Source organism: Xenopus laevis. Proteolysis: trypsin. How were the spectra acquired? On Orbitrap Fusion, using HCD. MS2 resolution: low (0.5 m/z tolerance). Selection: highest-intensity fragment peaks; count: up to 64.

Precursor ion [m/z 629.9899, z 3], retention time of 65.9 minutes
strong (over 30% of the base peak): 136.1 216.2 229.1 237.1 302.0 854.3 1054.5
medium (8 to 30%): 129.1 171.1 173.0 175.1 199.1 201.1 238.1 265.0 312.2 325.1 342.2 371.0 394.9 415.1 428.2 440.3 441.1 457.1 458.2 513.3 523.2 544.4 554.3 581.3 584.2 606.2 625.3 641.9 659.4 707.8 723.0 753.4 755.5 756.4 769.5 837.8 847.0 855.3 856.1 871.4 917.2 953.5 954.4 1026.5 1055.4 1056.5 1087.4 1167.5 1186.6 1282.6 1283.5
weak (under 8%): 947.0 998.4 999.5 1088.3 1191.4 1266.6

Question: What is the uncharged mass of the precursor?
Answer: Subtract 1.00728 from the m/z and multiply the result by 3: 1886.948 Da.

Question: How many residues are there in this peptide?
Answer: 16 residues.

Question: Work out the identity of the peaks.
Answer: y1 = 175.1, y2 = 312.2, y3 = 441.1, y4 = 554.3, y5 = 625.3, y6 = 753.4, y7 = 854.3, y8 = 953.5, y9 = 1054.5, y10 = 1167.5, y10++ = 584.2, y11 = 1282.6, y11++ = 641.9, y13++ = 755.5, b2 = 265.0, b5 = 606.2, a2 = 237.1, y11+++ or y7++ = 428.2, Y immonium = 136.1, y7 13C = 855.3, y11 13C = 1283.5

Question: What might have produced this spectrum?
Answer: TYNNLDITVTQALEHR
Conf.: 99%

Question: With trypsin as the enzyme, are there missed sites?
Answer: There are none.

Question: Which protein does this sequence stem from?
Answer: MGC68503 protein (prkag2.S, Q6PA60), residues 475 to 490 (other genes whose proteins hold it: 3).

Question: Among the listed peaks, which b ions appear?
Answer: b2 and b5.